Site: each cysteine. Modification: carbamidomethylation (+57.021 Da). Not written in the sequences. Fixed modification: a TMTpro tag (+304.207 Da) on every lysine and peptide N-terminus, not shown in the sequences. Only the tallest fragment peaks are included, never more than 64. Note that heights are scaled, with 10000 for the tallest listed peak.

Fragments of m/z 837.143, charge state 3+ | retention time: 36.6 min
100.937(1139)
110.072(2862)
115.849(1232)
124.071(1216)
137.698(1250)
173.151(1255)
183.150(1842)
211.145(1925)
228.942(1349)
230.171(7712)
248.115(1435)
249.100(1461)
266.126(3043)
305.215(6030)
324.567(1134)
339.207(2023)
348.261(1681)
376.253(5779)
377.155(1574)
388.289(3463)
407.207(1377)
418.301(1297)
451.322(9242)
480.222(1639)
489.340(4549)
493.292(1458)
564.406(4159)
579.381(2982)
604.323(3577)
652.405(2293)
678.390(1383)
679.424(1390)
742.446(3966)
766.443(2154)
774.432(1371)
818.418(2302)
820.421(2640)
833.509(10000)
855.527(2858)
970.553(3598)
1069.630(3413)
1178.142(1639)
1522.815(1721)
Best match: ALYNYEGKEPGDLK
ID confidence: firm
Modifications: only the fixed ones | Molecular formula: C96[13C]21H184N20[15N]6O33 | Share of listed intensity explained: 40% | Cleavages seen: 9 of 13 | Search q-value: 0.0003 | Observed mass: 2508.407 Da | Stretches of unproven order: Y5-K8, P10-G11
Peak annotations:
100.937(1139) <none>
110.072(2862) <none>
115.849(1232) <none>
124.071(1216) <none>
137.698(1250) <none>
173.151(1255) <none>
183.150(1842) <none>
211.145(1925) <none>
228.942(1349) <none>
230.171(7712) <none>
248.115(1435) <none>
249.100(1461) <none>
266.126(3043) <none>
305.215(6030) <tag ion>
324.567(1134) <none>
339.207(2023) <none>
348.261(1681) <a1>
376.253(5779) <b1>
377.155(1574) <none>
388.289(3463) <none>
407.207(1377) <none>
418.301(1297) <none>
451.322(9242) <y1>
480.222(1639) <none>
489.340(4549) <b2>
493.292(1458) <none>
564.406(4159) <y2>
579.381(2982) <none>
604.323(3577) <none>
652.405(2293) <b3>
678.390(1383) <none>
679.424(1390) <y3>
742.446(3966) <none>
766.443(2154) <b4>
774.432(1371) <b8^2>
818.418(2302) <none>
820.421(2640) <none>
833.509(10000) <y5>
855.527(2858) <none>
970.553(3598) <none>
1069.630(3413) <none>
1178.142(1639) <none>
1522.815(1721) <none>

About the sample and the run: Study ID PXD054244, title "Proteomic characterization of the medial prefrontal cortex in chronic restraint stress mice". Sample: Mus musculus. The sample: material: medial prefrontal cortex. The protease here was trypsin. Run on Orbitrap Fusion Lumos.